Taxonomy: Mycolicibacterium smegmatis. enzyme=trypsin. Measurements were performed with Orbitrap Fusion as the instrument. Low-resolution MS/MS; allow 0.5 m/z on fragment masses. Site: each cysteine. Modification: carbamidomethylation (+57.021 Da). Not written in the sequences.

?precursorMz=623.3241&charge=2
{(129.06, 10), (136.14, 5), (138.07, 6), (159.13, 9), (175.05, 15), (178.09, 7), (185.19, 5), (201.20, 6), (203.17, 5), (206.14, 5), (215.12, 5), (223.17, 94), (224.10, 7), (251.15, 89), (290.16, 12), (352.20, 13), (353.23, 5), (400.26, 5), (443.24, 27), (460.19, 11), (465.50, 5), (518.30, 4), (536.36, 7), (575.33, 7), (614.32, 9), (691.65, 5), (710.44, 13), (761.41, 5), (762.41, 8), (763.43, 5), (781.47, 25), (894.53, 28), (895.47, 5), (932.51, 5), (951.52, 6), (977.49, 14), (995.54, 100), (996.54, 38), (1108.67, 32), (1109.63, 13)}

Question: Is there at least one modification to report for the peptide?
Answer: No, none to report.

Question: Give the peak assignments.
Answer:
y1 +R 175.05
y4 +PGM 460.19
y6 +SY 710.44
y7 +A 781.47
y8 +L 894.53
y9 +T 995.54
y10 +L 1108.67
b2 +HL 251.15
b3 +T 352.20
b4 +L 465.50
b5 +A 536.36
y4-NH3 443.24
y9-H2O 977.49
b5-H2O 518.30
a2 223.17
precursor-H2O 2+ 614.32
Y immonium 136.14
y8 iso1 895.47
y9 iso1 996.54
y10 iso1 1109.63

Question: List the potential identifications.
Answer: HLTLASYPGMR (confident, 99%)